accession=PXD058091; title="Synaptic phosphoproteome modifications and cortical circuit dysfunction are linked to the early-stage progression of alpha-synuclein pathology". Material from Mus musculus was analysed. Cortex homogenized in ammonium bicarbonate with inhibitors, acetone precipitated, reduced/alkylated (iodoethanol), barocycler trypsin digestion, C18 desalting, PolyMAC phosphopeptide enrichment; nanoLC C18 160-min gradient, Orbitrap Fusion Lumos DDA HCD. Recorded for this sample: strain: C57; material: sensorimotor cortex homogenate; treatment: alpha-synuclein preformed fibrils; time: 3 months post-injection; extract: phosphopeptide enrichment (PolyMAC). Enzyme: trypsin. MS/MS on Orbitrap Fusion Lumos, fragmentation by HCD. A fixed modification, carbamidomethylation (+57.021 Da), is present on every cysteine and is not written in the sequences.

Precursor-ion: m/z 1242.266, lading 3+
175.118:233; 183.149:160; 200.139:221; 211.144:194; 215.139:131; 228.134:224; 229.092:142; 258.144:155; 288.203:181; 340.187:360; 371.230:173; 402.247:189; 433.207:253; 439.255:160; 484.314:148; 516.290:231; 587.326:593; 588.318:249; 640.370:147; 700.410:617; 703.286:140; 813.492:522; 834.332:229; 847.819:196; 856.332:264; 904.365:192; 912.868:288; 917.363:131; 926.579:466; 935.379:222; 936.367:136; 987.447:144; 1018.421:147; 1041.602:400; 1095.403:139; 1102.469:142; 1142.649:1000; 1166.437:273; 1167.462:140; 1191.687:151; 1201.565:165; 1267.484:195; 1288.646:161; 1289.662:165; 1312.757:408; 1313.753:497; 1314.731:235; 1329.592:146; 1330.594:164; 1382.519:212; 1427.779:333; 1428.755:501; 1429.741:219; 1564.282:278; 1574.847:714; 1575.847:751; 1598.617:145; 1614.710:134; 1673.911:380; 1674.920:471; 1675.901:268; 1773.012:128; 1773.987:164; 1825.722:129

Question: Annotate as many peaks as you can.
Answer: 175.118 y1 +R | 288.203 y2 +L | 402.247 y3 +N | 516.290 y4 +N | 587.326 y5 +A | 700.410 y6 +I | 813.492 y7 +I | 926.579 y8 +I | 1041.602 y9 +D | 1142.649 y10 +T | 1312.757 y12 +AV | 1427.779 y13 +D | 1574.847 y14 +F | 1673.911 y15 +V | 1773.012 y16 +V | 703.286 b5 | 834.332 b6 +M | 935.379 b7 +T | 1095.403 b8 +C | 1166.437 b9 +A | 1267.484 b10 +T | 1382.519 b11 +D | 856.332 b14(2+) +TNN | 912.868 b15(2+) +I | 917.363 b7-H2O | 847.819 b14-NH3(2+) | 904.365 b15-NH3(2+) | 215.139 a2 | 200.139 internal NI-CO | 228.134 internal NI | 229.092 internal NN | 433.207 internal VFDA | 1313.753 y12+i | 1575.847 y14+i | 1674.920 y15+i

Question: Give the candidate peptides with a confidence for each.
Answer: EIYCHMTCATDTNNIQVVFDAVTDIIIANNLR - almost certain

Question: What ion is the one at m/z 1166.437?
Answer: m/z 1166.437: b9, the first 9 residues (EIYCHMTCA), charge 1+.